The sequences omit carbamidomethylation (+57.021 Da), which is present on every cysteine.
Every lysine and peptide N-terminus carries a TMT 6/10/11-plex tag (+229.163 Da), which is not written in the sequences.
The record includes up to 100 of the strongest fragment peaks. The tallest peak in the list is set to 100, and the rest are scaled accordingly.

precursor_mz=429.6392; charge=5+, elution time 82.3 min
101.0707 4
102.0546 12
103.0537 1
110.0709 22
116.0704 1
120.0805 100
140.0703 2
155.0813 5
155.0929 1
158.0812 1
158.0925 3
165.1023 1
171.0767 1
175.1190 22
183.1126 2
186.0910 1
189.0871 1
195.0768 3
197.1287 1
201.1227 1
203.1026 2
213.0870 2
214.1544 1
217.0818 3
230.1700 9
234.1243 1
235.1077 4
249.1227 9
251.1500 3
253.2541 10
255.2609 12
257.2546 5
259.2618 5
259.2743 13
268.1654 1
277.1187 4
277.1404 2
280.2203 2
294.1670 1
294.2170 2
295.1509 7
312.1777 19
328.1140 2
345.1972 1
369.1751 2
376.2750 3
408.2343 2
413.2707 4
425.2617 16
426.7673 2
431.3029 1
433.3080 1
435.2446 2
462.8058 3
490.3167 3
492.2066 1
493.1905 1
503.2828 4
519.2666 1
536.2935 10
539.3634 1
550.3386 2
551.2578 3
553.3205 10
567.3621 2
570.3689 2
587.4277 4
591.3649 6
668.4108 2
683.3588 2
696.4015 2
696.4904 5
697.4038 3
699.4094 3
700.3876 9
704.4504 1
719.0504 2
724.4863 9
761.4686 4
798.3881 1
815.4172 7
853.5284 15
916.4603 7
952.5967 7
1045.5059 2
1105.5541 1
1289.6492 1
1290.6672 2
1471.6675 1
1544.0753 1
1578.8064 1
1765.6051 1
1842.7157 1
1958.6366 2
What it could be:
1. KHEVFETDFQIHR, very high
Modified residues: only the fixed ones
Chemical formula: C92[13C]8H152N24[15N]2O26
Precursor mass error: +0.7 ppm
Matched intensity: 68%
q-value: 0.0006
Protein: Spectrin alpha (MGAL_10B045158, A0A8B6D810)
Protein positions: 1868-1880
Neutral mass: 2143.160 Da
Interpreted peaks:
m/z 101.0707: imm. Q
m/z 102.0546: imm. E
m/z 110.0709: imm. H
m/z 120.0805: imm. F
m/z 158.0925: y1-NH3
m/z 175.1190: y1
m/z 189.0871: internal-TD-CO
m/z 217.0818: internal-TD
m/z 230.1700: intact tag
m/z 249.1227: internal-FE-CO
m/z 251.1500: internal-IH
m/z 277.1187: internal-FE
m/z 294.1670: y2-H2O
m/z 294.2170: b1²⁺
m/z 295.1509: y2-NH3
m/z 312.1777: y2
m/z 408.2343: y3-NH3
m/z 425.2617: y3
m/z 492.2066: internal-TDFQ
m/z 493.1905: internal-FETD
m/z 536.2935: y4-NH3
m/z 550.3386: b5²⁺
m/z 553.3205: y4
m/z 587.4277: b1
m/z 683.3588: y5-NH3
m/z 696.4904: a2
m/z 700.3876: y5
m/z 724.4863: b2
m/z 798.3881: y6-NH3
m/z 815.4172: y6
m/z 853.5284: b3
m/z 916.4603: y7
m/z 952.5967: b4
m/z 1045.5059: y8

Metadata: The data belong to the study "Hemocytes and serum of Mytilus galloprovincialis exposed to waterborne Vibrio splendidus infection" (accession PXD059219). The sample analysed here came from Mytilus galloprovincialis. Sample details: run type: fraction series; material: hemocytes; tmt mix: 5 control and 5 Vibrio splendidus infected pools; fraction: high pH fraction 5. Proteins were proteolysed with trypsin. Instrument for these spectra: LTQ Orbitrap Elite.